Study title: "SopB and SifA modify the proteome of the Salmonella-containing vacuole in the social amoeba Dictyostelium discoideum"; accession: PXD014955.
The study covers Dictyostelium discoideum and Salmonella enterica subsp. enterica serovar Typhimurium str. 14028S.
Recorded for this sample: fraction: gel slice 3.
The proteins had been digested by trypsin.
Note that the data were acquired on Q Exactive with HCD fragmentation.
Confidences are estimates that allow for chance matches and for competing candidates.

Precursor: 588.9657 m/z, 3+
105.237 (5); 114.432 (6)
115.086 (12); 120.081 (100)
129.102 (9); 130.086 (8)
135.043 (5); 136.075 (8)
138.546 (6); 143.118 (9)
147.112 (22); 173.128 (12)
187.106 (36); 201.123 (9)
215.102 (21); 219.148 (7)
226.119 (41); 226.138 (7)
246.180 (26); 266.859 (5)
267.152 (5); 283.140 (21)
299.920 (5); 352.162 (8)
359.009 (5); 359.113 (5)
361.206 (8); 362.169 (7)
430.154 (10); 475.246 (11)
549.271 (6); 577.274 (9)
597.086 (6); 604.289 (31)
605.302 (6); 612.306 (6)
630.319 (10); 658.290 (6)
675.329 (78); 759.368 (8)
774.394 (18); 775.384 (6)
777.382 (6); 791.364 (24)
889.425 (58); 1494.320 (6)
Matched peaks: 147.112 [y1 +K], 246.180 [y2 +V], 361.206 [y3 +D], 475.246 [y4 +N], 604.289 [y5 +E], 675.329 [y6 +A], 774.394 [y7 +V], 889.425 [y8 +D], 201.123 [b2 +LS], 630.319 [b6], 777.382 [b7 +F], 129.102 [y1-18], 130.086 [y1-17], 612.306 [b6-18], 173.128 [a2], 187.106 [int. VD-28], 215.102 [int. VD], 226.119 [int. PQ], 283.140 [int. PQG], 352.162 [int. GFF], 362.169 [int. FVD], 430.154 [int. AEND], 577.274 [int. PQGFF], 120.081 [Imm-F]
What it could be: {"LSPQGFFVDVAENDVK": 0.99}
Modified residues: none
Molecular formula: C80H121N19O26
Monoisotopic mass: 1763.8730 Da
Intensity explained: 78%
Bonds covered: 11 of 15
From protein: Glutamate dehydrogenase 2 (glud2, Q54VI3)
Species: Dictyostelium discoideum
Observed mass: 1763.875 Da
Stretches of unproven order: L1-S2, P3-F6